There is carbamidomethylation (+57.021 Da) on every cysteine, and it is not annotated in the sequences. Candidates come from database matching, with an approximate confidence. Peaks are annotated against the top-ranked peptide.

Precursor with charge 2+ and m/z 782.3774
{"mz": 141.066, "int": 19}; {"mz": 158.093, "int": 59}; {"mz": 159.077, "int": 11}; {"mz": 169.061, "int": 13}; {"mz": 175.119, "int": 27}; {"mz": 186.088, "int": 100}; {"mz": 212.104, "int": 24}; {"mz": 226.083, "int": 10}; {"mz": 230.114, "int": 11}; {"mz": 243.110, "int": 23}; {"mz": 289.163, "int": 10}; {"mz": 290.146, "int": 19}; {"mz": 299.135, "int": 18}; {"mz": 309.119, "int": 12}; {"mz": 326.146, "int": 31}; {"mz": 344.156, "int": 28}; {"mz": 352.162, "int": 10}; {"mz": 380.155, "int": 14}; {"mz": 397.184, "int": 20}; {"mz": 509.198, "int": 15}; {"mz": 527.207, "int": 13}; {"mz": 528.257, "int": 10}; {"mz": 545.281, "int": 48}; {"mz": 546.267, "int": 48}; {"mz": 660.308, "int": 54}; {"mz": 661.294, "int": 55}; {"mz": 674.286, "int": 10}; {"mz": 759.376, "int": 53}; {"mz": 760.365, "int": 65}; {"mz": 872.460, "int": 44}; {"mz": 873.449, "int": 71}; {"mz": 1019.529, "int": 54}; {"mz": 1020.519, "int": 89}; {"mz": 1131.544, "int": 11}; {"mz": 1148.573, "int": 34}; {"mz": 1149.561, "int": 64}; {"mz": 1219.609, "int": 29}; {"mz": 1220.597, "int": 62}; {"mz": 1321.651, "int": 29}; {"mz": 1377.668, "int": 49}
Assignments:
- 175.119: y1 +R
- 290.146: y2 +N(deam)
- 546.267: y4 +QQ
- 661.294: y5 +D
- 760.365: y6 +V
- 873.449: y7 +L
- 1020.519: y8 +F
- 1149.561: y9 +E
- 1220.597: y10 +A
- 1321.651: y11 +T
- 186.088: b2 +NA
- 243.110: b3 +G
- 344.156: b4 +T
- 528.257: y4-H2O
- 1131.544: y9-H2O
- 169.061: b2-NH3
- 226.083: b3-NH3
- 326.146: b4-H2O
- 397.184: b5-H2O
- 527.207: b6-NH3
- 674.286: b7-NH3
- 158.093: a2
- 141.066: internal-GT-H2O
- 159.077: internal-GT
- 212.104: internal-AGT-H2O
- 230.114: internal-AGT
ID: NAGTAEFLVDQQN(deam)R [50%]; or NAGTAEFLVDQ(deam)QNR [15%]; or NAGTAEFLVDQQ(deam)NR [15%]
Too few site-determining ions to place the modification firmly.
From protein: Pyruvate carboxylase (SMACR_05967, A0A8S8ZUM7); Protein positions: 293-306; Organism: Sordaria macrospora

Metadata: The biological material was derived from Sordaria macrospora. Conditions of this sample: material: mycelium; medium: Sordaria Westergaard's medium with 50 nM biotin and 40 mg/L arginine; time: 4 days growth; treatment: biotin boost 10 µM, 30 min; extract: biotin affinity purification (Strep-Tactin). Proteolysis was carried out with trypsin. Measured on Q Exactive HF. Where isotope peaks gave a fragment's charge, it was converted to its singly charged m/z.